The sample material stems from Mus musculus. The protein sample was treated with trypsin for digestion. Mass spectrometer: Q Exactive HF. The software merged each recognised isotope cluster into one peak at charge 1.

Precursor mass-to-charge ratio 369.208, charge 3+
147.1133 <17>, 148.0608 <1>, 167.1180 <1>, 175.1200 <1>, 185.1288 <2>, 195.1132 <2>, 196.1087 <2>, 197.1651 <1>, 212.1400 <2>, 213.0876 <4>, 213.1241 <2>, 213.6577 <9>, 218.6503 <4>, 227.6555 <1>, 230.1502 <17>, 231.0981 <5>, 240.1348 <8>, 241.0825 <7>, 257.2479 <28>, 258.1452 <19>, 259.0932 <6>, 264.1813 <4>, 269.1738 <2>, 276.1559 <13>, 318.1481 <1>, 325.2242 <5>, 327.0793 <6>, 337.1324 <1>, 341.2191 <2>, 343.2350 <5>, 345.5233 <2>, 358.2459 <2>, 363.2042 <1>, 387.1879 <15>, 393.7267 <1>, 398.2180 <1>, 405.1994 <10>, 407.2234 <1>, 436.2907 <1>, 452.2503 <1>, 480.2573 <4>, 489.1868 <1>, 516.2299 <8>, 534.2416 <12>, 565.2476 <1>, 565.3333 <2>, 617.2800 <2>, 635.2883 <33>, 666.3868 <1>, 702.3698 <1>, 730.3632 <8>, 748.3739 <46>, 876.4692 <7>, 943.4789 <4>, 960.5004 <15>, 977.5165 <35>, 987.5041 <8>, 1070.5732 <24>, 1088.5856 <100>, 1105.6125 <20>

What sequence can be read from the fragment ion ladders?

The neutral mass of the precursor (m/z 369.208, 3+) is 1104.602 Da.

y ladder, read from the C-terminal end, beginning with water plus a proton (19.018):
y1 147.1133: +128.0955 = K
y2 276.1559: +129.0426 = E
y3 405.1994: +129.0435 = E
y4 534.2416: +129.0422 = E
y5 635.2883: +101.0467 = T
y6 748.3739: +113.0856 = L/I
y7 876.4692: +128.0953 = K
y8 977.5165: +101.0473 = T
Whole peptide (MH+) minus the last y ion: 128.09 = K

b series, read from the N-terminus, beginning at a proton (1.007):
b2 230.1502: +229.1429 = a gap, perhaps K + T
b3 358.2459: +128.0957 = K

For the matched peptide, KTKLTEEEK, the calculated mass is 1104.603 Da. The steps do not tell L from I, so the letters chosen there are not shown by the ladders.

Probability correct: 99%
Fragment assignments: 147.1133 y1, 212.1400 b2-H2O, 213.0876 int TE-H2O, 213.1241 b2-NH3, 227.6555 b4-NH3(2+), 230.1502 b2, 231.0981 int TE, 241.0825 int EE-H2O, 258.1452 y2-H2O, 259.0932 int EE, 276.1559 y2, 318.1481 y5(2+), 325.2242 int TKL-H2O, 341.2191 b3-NH3, 343.2350 int TKL, 358.2459 b3, 363.2042 precursor-H2O(3+), 387.1879 y3-H2O, 405.1994 y3, 407.2234 b7-NH3(2+), 480.2573 b8(2+), 489.1868 int TEEE, 516.2299 y4-H2O, 534.2416 y4, 617.2800 y5-H2O, 635.2883 y5, 730.3632 y6-H2O, 748.3739 y6, 876.4692 y7, 977.5165 y8, 1105.6125 precursor